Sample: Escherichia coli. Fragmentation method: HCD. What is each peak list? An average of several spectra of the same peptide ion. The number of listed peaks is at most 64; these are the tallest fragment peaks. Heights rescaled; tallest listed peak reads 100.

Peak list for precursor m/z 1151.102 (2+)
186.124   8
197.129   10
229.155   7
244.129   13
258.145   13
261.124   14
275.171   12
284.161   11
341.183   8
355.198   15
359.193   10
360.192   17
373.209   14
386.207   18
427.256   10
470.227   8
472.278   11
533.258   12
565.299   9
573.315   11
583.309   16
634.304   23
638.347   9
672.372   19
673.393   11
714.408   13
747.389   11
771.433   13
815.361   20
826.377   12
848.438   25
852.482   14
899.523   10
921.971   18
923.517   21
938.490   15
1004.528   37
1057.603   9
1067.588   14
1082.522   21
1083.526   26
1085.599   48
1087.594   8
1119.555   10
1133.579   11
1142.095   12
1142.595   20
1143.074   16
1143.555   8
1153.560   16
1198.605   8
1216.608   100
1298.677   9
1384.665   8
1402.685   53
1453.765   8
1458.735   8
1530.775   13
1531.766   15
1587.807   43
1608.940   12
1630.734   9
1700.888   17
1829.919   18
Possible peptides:
- LSTAVELGKWPDGVTLTEEQK | 99%
Intensity explained: 64%; Residues whose order the peaks leave open: L1-A4, G13-V14, Q20-K21
Assignments: {"186.124": "int. GK", "258.145": "y2-NH3", "275.171": "y2", "284.161": "b3-H2O", "355.198": "b4-H2O", "359.193": "int. STAV", "373.209": "b4", "386.207": "y3-H2O", "470.227": "int. PDGVT", "472.278": "b5", "533.258": "y4", "583.309": "b6-H2O", "634.304": "y5", "714.408": "b7", "747.389": "y6", "771.433": "b8", "848.438": "y7", "899.523": "b9", "1004.528": "y9", "1057.603": "a10", "1067.588": "b10-H2O", "1085.599": "b10", "1119.555": "y10", "1142.095": "prec-H2O²⁺", "1142.595": "prec-NH3²⁺", "1198.605": "y11-H2O", "1216.608": "y11", "1384.665": "y12-H2O", "1402.685": "y12", "1453.765": "b14", "1530.775": "y13", "1531.766": "y13 M+1", "1587.807": "y14", "1700.888": "y15", "1829.919": "y16"}